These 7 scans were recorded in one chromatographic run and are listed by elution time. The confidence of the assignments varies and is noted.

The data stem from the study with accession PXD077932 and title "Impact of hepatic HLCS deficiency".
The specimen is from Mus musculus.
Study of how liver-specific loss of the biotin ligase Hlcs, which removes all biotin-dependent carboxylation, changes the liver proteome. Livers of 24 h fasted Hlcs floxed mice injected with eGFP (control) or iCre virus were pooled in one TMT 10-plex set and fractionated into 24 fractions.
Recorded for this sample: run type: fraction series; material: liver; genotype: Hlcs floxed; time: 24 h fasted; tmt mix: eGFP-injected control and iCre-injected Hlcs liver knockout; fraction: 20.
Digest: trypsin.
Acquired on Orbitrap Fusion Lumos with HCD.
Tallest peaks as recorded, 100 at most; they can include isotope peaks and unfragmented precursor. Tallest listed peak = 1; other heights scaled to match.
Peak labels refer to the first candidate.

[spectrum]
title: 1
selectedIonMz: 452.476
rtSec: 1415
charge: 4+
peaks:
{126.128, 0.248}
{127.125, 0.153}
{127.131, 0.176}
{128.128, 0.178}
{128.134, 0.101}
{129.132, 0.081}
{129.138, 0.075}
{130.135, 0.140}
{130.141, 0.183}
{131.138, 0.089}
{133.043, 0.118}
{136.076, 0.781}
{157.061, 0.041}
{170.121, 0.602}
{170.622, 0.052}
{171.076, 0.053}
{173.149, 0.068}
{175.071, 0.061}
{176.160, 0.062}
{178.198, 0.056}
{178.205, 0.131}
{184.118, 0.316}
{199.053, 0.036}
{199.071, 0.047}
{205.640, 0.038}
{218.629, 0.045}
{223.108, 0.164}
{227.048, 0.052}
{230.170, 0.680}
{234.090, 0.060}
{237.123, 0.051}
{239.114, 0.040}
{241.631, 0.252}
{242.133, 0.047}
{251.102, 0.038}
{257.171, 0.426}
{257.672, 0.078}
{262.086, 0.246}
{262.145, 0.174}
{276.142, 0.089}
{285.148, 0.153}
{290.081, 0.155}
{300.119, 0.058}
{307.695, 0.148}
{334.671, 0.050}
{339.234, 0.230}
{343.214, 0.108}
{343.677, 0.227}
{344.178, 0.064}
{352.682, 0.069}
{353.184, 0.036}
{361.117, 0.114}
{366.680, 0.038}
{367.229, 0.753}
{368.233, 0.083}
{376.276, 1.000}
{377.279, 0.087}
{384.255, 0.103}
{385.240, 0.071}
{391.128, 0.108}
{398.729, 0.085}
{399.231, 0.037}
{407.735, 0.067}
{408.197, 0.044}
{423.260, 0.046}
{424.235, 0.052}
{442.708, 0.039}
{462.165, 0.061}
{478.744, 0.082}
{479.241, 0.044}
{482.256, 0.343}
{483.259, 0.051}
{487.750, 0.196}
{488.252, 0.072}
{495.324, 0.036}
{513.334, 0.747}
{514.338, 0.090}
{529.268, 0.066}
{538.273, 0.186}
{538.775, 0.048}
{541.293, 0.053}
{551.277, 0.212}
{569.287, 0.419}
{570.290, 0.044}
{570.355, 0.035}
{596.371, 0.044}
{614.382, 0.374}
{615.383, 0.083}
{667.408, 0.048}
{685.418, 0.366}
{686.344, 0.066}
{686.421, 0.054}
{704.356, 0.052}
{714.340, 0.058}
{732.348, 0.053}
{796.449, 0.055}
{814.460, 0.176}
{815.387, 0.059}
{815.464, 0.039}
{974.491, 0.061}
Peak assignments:
y1: 376.276
y2: 513.334
y2++: 257.171
y3: 614.382
y3++: 307.695
y4: 685.418
y4++: 343.214
y5: 814.460
y5++: 407.735
y6: 974.491
y6++: 487.750
y7++: 538.273
b1: 367.229
b1++: 184.118
b2: 482.256
b2++: 241.631
b3: 569.287
b3++: 285.148
b4: 732.348
b4++: 366.680
y2-H2O: 495.324
y3-H2O: 596.371
y4-H2O: 667.408
y5-H2O: 796.449
y5-H2O++: 398.729
y6-H2O++: 478.744
y7-H2O++: 529.268
b3-H2O: 551.277
b3-H2O++: 276.142
b4-H2O: 714.340
b5-H2O: 815.387
b5-H2O++: 408.197
a1: 339.234
a3: 541.293
a4: 704.356
int SY-CO: 223.108
int TC[Carbamidomethyl]-CO: 234.090
int TH: 239.114
int SY: 251.102
int TC[Carbamidomethyl]: 262.086
int C[Carbamidomethyl]E: 290.081
int C[Carbamidomethyl]EA: 361.117
int TC[Carbamidomethyl]E: 391.128
int TC[Carbamidomethyl]EA: 462.165
immonium C(cam): 133.043
immonium Y: 136.076
tag ion: 230.170
tag reporter: 126.128
tag reporter: 127.125
tag reporter: 127.131
tag reporter: 128.128
tag reporter: 128.134
tag reporter: 129.132
tag reporter: 129.138
tag reporter: 130.135
tag reporter: 130.141
tag reporter: 131.138
b2++ isotope: 242.133
y2++ isotope: 257.672
b1 isotope: 368.233
y1 isotope: 377.279
y5-H2O++ isotope: 399.231
y6-H2O++ isotope: 479.241
b2 isotope: 483.259
y6++ isotope: 488.252
y2 isotope: 514.338
y7++ isotope: 538.775
b3 isotope: 570.290
y3 isotope: 615.383
y4 isotope: 686.421
y5 isotope: 815.464
Proposed sequence: [TMT6plex]-HN[Deamidated]SYTC[Carbamidomethyl]EATHK[TMT6plex]
Reliability: firm, 99%
Calculated monoisotopic mass: 1805.8772 Da | Explained intensity: 83% | Measured neutral mass: 1805.875 Da

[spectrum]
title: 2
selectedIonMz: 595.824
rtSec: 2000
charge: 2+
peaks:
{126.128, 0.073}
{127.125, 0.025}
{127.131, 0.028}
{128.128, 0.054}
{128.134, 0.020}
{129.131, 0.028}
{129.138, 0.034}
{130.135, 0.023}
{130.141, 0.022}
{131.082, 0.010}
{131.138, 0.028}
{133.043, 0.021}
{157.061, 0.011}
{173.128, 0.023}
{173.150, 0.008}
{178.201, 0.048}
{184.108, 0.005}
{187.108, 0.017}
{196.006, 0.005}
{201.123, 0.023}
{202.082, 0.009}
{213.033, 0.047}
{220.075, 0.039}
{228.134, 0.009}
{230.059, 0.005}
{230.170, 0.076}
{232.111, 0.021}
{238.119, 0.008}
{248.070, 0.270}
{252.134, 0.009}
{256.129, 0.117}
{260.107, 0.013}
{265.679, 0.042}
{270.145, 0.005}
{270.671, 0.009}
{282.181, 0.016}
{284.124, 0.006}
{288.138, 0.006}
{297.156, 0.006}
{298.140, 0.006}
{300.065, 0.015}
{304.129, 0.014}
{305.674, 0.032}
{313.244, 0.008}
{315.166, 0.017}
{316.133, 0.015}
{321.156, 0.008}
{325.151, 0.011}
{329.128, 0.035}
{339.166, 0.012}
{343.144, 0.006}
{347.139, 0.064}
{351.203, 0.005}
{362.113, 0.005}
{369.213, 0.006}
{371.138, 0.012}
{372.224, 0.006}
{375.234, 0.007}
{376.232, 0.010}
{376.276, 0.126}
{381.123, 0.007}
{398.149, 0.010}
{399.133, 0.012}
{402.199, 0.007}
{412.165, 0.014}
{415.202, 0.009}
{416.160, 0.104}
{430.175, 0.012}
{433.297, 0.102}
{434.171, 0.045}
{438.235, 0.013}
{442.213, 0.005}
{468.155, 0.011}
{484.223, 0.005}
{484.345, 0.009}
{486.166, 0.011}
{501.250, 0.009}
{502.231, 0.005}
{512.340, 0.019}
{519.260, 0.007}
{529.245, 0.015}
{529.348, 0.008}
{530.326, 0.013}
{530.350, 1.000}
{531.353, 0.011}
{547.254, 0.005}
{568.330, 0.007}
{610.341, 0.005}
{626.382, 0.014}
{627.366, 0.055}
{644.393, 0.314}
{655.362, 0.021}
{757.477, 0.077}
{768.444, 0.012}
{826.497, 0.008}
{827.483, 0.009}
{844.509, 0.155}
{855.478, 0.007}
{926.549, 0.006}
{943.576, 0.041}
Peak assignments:
y1: 376.276
y2: 433.297
y3: 530.350
y4: 644.393
y5: 757.477
y6: 844.509
y7: 943.576
b2: 248.070
b3: 347.139
b4: 434.171
b5: 547.254
y3-H2O: 512.340
y4-H2O: 626.382
y4-NH3: 627.366
y6-H2O: 826.497
y6-NH3: 827.483
y7-NH3: 926.549
b2-H2O: 230.059
b3-H2O: 329.128
b4-H2O: 416.160
b5-H2O: 529.245
a2: 220.075
a5: 519.260
int SL-CO: 173.128
int VS: 187.108
int SL: 201.123
int LN: 228.134
int C[Carbamidomethyl]V-CO: 232.111
int C[Carbamidomethyl]V: 260.107
int SLN-H2O: 297.156
int SLN: 315.166
immonium C(cam): 133.043
tag ion: 230.170
tag reporter: 126.128
tag reporter: 127.125
tag reporter: 127.131
tag reporter: 128.128
tag reporter: 128.134
tag reporter: 129.131
tag reporter: 129.138
tag reporter: 130.135
tag reporter: 130.141
tag reporter: 131.138
y3 isotope: 531.353
Proposed sequence: SC[Carbamidomethyl]VSLNPGK[TMT6plex]
Reliability: firm, 99%
Calculated monoisotopic mass: 1189.6328 Da | Explained intensity: 80% | Measured neutral mass: 1189.633 Da

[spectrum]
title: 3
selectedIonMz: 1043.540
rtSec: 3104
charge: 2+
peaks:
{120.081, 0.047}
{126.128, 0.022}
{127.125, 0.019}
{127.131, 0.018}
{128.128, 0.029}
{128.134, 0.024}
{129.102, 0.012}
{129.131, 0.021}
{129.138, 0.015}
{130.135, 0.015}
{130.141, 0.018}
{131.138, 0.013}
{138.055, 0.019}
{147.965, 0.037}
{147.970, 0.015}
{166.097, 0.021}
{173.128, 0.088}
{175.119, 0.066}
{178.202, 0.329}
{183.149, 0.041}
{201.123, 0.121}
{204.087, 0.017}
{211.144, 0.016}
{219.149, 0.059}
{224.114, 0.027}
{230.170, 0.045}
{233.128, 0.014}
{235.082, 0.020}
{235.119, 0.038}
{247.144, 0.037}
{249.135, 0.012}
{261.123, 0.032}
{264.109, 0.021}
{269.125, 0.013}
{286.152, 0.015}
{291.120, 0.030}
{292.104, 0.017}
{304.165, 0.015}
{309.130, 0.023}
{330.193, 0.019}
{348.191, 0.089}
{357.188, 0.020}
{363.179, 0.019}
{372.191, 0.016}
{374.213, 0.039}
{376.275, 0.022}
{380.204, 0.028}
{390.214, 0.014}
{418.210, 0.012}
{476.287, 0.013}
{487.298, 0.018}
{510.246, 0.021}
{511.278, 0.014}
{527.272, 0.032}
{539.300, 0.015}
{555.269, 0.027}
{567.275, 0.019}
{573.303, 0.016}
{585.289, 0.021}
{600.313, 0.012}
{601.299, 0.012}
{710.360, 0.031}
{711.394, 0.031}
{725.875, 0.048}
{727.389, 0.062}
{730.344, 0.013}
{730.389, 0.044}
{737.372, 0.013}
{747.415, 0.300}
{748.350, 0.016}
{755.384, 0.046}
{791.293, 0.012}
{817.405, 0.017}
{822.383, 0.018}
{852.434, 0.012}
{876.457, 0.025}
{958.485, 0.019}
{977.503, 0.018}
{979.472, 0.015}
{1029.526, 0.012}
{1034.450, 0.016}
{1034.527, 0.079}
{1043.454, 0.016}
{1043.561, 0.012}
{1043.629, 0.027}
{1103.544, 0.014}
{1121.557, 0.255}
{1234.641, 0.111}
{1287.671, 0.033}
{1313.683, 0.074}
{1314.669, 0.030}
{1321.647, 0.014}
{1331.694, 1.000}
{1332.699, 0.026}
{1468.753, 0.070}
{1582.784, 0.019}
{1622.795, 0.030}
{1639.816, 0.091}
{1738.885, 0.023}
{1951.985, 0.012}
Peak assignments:
y1: 175.119
y3: 374.213
y4: 487.298
y6: 747.415
y7: 876.457
y8: 977.503
y9: 1034.527
y10: 1121.557
y11: 1234.641
y12: 1331.694
y13: 1468.753
y14: 1582.784
y15: 1639.816
y16: 1738.885
b2: 201.123
b3: 348.191
b7: 755.384
b8: 852.434
y2-NH3: 286.152
y3-NH3: 357.188
y6-NH3: 730.389
y10-H2O: 1103.544
y12-H2O: 1313.683
y12-NH3: 1314.669
y13-H2O++: 725.875
y15-NH3: 1622.795
b6-H2O: 600.313
b6-NH3: 601.299
b7-H2O: 737.372
b13-H2O: 1321.647
a2: 173.128
a7: 727.389
int PI-CO: 183.149
int PI: 211.144
int VF-CO: 219.149
int PY-CO: 233.128
int HP: 235.119
int VF: 247.144
int PY: 261.123
int FVG: 304.165
int GNH: 309.130
int FVGN: 418.210
int PYIAQ: 573.303
int PISGTE: 585.289
immonium F: 120.081
tag reporter: 126.128
tag reporter: 127.125
tag reporter: 127.131
tag reporter: 128.128
tag reporter: 128.134
tag reporter: 129.131
tag reporter: 129.138
tag reporter: 130.135
tag reporter: 130.141
tag reporter: 131.138
y12 isotope: 1332.699
Proposed sequence: TVFVGNHPISGTEPYIAQR
Reliability: firm, 99%
Calculated monoisotopic mass: 2085.0643 Da | Explained intensity: 74% | Measured neutral mass: 2085.065 Da

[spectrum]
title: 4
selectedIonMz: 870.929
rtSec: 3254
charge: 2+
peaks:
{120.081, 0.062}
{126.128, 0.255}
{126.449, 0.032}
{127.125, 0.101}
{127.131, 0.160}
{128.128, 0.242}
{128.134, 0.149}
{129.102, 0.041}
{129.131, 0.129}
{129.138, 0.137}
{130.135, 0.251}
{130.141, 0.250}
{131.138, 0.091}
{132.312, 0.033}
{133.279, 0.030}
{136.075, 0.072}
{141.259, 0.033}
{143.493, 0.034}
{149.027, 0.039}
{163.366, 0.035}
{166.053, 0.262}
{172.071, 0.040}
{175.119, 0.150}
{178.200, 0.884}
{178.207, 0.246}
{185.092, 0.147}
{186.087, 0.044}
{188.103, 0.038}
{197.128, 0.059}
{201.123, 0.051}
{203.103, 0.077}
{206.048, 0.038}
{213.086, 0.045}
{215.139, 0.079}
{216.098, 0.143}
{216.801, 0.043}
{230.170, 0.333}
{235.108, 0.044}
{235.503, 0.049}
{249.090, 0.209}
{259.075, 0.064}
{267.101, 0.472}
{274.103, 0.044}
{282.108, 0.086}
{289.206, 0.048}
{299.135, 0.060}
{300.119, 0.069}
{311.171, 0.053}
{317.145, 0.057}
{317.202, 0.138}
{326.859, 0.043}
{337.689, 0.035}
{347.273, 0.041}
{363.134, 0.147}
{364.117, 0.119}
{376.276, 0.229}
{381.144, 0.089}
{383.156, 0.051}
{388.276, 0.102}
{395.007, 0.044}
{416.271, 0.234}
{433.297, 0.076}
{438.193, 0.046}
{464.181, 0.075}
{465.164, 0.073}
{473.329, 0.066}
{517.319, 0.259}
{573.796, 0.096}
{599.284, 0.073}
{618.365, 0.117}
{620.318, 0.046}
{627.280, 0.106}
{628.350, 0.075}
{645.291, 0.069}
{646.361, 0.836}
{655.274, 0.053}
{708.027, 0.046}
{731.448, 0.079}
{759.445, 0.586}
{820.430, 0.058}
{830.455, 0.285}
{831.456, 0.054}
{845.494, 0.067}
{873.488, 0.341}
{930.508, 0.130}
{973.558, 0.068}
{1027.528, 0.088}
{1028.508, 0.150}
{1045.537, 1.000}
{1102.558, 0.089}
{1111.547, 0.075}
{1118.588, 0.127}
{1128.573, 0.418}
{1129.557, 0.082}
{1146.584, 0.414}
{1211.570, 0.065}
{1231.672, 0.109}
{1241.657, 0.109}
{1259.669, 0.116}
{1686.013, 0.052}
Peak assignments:
y1: 166.053
y2: 267.101
y3: 381.144
b1: 317.202
b2: 416.271
b3: 517.319
b4: 646.361
b5: 759.445
b6: 873.488
b7: 930.508
b8: 1045.537
b9: 1146.584
b10: 1259.669
y2-CH4SO: 203.103
y2-H2O: 249.090
y3-CH4SO: 317.145
y3-H2O: 363.134
y3-NH3: 364.117
y4-H2O: 464.181
y4-NH3: 465.164
b4-H2O: 628.350
b8-H2O: 1027.528
b8-NH3: 1028.508
b9-H2O: 1128.573
b9-NH3: 1129.557
b10-H2O: 1241.657
a1: 289.206
a2: 388.276
a4: 618.365
a5: 731.448
a6: 845.494
a9: 1118.588
a10: 1231.672
int NG: 172.071
int TN-CO: 188.103
int TI-H2O: 197.128
int VT: 201.123
int TI: 215.139
int TN: 216.098
int GDT: 274.103
tag ion: 230.170
tag reporter: 126.128
tag reporter: 127.125
tag reporter: 127.131
tag reporter: 128.128
tag reporter: 128.134
tag reporter: 129.131
tag reporter: 129.138
tag reporter: 130.135
tag reporter: 130.141
tag reporter: 131.138
Proposed sequence: [TMT6plex]-SVTELNGDTITNTM[Oxidation]
Reliability: firm, 99%
Calculated monoisotopic mass: 1739.8450 Da | Explained intensity: 69% | Measured neutral mass: 1739.843 Da

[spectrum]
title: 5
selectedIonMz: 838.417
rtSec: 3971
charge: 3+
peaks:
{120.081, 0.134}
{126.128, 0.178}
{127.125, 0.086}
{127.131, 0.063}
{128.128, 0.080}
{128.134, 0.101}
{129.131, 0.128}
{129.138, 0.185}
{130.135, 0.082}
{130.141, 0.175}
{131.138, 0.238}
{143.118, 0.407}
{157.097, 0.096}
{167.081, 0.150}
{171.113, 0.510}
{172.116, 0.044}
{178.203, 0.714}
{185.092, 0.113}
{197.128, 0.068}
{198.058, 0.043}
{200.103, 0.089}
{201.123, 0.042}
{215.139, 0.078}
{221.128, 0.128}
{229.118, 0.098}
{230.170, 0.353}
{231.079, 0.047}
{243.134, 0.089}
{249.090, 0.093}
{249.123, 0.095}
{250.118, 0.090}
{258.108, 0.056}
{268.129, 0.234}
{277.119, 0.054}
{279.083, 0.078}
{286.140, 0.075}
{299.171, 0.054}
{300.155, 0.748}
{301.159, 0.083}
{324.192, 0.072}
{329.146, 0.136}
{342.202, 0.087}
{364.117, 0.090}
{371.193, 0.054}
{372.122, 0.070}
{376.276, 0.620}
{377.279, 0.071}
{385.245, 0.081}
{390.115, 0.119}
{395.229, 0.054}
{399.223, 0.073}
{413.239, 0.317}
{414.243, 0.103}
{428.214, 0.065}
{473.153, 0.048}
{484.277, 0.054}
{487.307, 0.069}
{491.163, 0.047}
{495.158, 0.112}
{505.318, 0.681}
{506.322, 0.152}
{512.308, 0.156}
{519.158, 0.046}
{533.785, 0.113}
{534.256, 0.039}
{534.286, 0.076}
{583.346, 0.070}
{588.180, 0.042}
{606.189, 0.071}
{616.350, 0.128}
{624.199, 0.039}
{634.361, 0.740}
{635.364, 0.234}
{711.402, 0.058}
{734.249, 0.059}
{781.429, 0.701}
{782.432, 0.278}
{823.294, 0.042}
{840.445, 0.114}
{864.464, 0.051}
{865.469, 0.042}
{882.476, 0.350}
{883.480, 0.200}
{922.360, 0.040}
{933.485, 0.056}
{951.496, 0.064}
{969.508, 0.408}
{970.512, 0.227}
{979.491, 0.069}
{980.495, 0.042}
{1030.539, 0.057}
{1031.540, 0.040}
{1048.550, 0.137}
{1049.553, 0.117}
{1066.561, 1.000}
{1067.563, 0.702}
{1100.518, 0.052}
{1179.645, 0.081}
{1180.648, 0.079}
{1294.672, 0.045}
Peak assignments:
y1: 376.276
y2: 505.318
y3: 634.361
y4: 781.429
y5: 882.476
y6: 969.508
y7: 1066.561
y7++: 533.785
y8: 1179.645
y9: 1294.672
b2: 171.113
b3: 300.155
b4: 413.239
b5: 512.308
b6: 583.346
b7: 711.402
b8: 840.445
y2-H2O: 487.307
y3-H2O: 616.350
y5-H2O: 864.464
y6-H2O: 951.496
y7-H2O: 1048.550
b4-H2O: 395.229
b10-H2O: 1100.518
a2: 143.118
a4: 385.245
int PS-CO: 157.097
int PS-H2O: 167.081
int PS: 185.092
int AQ: 200.103
int VE-CO: 201.123
int EI-CO: 215.139
int TF-CO: 221.128
int VE: 229.118
int EI: 243.134
int TF: 249.123
int QE: 258.108
int PST-H2O: 268.129
int FE: 277.119
int M[Oxidation]M: 279.083
int PST: 286.140
int VAQ: 299.171
int VEI-H2O: 324.192
int AQE: 329.146
int VEI: 342.202
int LPST: 399.223
int VAQE: 428.214
int M[Oxidation]MTD: 495.158
immonium F: 120.081
tag ion: 230.170
tag reporter: 126.128
tag reporter: 127.125
tag reporter: 127.131
tag reporter: 128.128
tag reporter: 128.134
tag reporter: 129.131
tag reporter: 129.138
tag reporter: 130.135
tag reporter: 130.141
tag reporter: 131.138
b2 isotope: 172.116
b3 isotope: 301.159
y1 isotope: 377.279
b4 isotope: 414.243
y2 isotope: 506.322
y7++ isotope: 534.286
y3 isotope: 635.364
y4 isotope: 782.432
y5-H2O isotope: 865.469
y5 isotope: 883.480
y6 isotope: 970.512
y7-H2O isotope: 1049.553
y7 isotope: 1067.563
y8 isotope: 1180.648
Proposed sequence: AVEIVAQEM[Oxidation]MTDLPSTFEEK[TMT6plex]
Reliability: tentative, 55%
Alternatives: AVEIVAQEMM[Oxidation]TDLPSTFEEK[TMT6plex] [tentative, 40%]
Same sequence; the site is what is uncertain.
Measured neutral mass: 2512.229 Da

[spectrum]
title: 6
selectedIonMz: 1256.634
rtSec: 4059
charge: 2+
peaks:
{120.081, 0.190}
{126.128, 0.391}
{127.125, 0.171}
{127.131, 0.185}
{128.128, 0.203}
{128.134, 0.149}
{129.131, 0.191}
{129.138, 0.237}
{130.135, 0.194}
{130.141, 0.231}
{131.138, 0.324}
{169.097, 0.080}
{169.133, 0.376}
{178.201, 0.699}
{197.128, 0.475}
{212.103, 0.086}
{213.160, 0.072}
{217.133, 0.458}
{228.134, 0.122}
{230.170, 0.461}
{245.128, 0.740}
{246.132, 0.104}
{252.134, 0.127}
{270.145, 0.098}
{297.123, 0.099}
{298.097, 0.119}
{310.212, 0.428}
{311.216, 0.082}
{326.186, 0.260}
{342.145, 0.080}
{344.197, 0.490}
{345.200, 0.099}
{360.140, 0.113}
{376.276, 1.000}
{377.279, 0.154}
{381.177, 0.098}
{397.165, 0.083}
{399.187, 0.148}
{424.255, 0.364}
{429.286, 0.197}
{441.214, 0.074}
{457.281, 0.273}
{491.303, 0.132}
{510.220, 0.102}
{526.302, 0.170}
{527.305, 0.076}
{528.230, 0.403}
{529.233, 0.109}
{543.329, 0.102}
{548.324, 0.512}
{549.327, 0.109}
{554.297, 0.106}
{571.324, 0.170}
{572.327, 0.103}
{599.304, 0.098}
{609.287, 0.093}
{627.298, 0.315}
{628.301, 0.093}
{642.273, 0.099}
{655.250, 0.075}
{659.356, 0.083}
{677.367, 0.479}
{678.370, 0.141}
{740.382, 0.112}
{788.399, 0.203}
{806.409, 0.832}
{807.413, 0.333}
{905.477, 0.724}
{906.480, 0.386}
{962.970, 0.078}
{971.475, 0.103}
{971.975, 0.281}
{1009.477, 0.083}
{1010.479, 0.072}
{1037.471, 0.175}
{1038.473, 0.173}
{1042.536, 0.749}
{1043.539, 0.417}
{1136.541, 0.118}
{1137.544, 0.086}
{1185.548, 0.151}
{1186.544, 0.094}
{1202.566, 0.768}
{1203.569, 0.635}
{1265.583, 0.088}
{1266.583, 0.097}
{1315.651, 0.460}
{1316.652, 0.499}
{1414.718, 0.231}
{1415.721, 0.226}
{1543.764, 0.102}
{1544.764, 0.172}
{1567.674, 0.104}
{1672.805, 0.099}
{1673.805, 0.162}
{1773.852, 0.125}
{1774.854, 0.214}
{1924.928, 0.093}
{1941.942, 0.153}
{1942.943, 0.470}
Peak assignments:
y1: 376.276
y2: 491.303
y3: 548.324
y4: 677.367
y5: 806.409
y6: 905.477
y7: 1042.536
y8: 1202.566
y9: 1315.651
y10: 1414.718
y11: 1543.764
y12: 1672.805
y13: 1773.852
y15: 1941.942
y15++: 971.475
b2: 245.128
b3: 344.197
b4: 457.281
b5: 571.324
y4-H2O: 659.356
y5-H2O: 788.399
y8-NH3: 1185.548
y15-NH3: 1924.928
y15-NH3++: 962.970
b3-H2O: 326.186
b5-NH3: 554.297
a2: 217.133
a4: 429.286
a5: 543.329
int PA: 169.097
int PV-CO: 169.133
int PV: 197.128
int NP: 212.103
int VL: 213.160
int LN: 228.134
int PAT-H2O: 252.134
int PAT: 270.145
int C[Carbamidomethyl]H: 298.097
int PVL: 310.212
int TEE: 360.140
int C[Carbamidomethyl]HV: 397.165
int PATE: 399.187
int PVLN: 424.255
int PATEE: 528.230
int PATEEV: 627.298
immonium F: 120.081
tag ion: 230.170
tag reporter: 126.128
tag reporter: 127.125
tag reporter: 127.131
tag reporter: 128.128
tag reporter: 128.134
tag reporter: 129.131
tag reporter: 129.138
tag reporter: 130.135
tag reporter: 130.141
tag reporter: 131.138
b2 isotope: 246.132
int PVL isotope: 311.216
b3 isotope: 345.200
y1 isotope: 377.279
int PATEE isotope: 529.233
y3 isotope: 549.327
b5 isotope: 572.327
int PATEEV isotope: 628.301
y4 isotope: 678.370
y5 isotope: 807.413
y6 isotope: 906.480
y7 isotope: 1043.539
y8-NH3 isotope: 1186.544
y8 isotope: 1203.569
y9 isotope: 1316.652
y10 isotope: 1415.721
y11 isotope: 1544.764
y12 isotope: 1673.805
y13 isotope: 1774.854
Proposed sequence: FPVLNPATEEVIC[Carbamidomethyl]HVEEGDK[TMT6plex]
Reliability: firm, 99%
Calculated monoisotopic mass: 2511.2518 Da | Explained intensity: 85% | Measured neutral mass: 2511.253 Da

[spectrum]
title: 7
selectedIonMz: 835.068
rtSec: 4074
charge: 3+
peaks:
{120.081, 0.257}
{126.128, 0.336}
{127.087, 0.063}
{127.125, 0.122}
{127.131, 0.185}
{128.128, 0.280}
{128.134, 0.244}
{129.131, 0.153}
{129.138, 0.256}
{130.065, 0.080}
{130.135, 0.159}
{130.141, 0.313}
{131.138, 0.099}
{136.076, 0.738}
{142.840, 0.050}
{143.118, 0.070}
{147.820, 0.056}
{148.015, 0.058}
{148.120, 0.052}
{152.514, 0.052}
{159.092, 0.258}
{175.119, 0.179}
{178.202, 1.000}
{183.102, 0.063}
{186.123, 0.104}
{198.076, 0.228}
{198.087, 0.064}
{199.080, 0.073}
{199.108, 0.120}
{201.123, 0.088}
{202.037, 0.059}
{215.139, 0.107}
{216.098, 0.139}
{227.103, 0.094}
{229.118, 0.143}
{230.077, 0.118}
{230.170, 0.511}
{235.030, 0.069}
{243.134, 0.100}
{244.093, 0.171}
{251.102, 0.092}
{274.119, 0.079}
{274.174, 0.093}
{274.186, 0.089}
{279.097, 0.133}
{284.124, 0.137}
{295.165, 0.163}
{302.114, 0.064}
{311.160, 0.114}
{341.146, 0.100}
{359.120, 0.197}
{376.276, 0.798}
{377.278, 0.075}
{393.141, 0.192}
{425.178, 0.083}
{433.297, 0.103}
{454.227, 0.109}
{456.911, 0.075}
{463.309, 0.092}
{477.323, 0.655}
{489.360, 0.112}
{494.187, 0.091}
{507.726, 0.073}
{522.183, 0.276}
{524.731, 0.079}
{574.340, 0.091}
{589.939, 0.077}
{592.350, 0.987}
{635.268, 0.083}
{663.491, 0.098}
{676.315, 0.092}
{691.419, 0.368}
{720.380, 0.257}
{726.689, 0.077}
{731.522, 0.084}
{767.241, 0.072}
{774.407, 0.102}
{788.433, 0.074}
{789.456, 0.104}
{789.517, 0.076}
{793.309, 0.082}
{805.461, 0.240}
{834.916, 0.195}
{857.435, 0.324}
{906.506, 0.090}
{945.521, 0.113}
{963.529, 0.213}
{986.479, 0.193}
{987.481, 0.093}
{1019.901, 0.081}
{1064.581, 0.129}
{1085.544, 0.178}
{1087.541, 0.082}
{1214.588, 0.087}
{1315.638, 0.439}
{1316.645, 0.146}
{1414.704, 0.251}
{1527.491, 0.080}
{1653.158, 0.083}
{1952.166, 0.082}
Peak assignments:
y1: 376.276
y2: 477.323
y3: 592.350
y4: 691.419
y5: 805.461
y6: 906.506
y7: 963.529
y8: 1064.581
b2: 279.097
b3: 393.141
b4: 522.183
b5: 635.268
y3-H2O: 574.340
y5-NH3: 788.433
y7-H2O: 945.521
a2: 251.102
a4: 494.187
int DNE: 359.120
immonium F: 120.081
immonium Y: 136.076
immonium W: 159.092
tag ion: 230.170
tag reporter: 126.128
tag reporter: 127.125
tag reporter: 127.131
tag reporter: 128.128
tag reporter: 128.134
tag reporter: 129.131
tag reporter: 129.138
tag reporter: 130.135
tag reporter: 130.141
tag reporter: 131.138
y1 isotope: 377.278
Proposed sequence: YDNEIIEFDWNTGTNVDTK[TMT6plex]
Reliability: firm, 99%
Calculated monoisotopic mass: 2502.1754 Da | Explained intensity: 51% | Measured neutral mass: 2502.182 Da